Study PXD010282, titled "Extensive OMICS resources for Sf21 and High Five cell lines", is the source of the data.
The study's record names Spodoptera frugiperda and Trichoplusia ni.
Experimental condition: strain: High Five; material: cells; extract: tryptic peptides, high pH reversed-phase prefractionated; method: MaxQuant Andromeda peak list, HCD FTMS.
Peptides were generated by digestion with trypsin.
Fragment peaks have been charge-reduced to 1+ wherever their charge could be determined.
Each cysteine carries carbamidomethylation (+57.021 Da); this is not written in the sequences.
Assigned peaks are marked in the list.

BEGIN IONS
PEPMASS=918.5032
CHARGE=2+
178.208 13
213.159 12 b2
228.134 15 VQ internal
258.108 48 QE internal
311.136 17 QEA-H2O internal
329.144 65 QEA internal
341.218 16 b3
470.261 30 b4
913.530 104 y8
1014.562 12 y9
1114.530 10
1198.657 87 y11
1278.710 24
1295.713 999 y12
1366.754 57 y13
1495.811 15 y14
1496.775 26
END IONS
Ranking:
1. LVQEAPPSTPVSVLGWR	0.90
Mods: none; Calculated monoisotopic mass: 1834.9941 Da; Precursor mass error: -1.2 ppm; Bond coverage: 7 of 16; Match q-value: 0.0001; Measured neutral mass: 1834.992 Da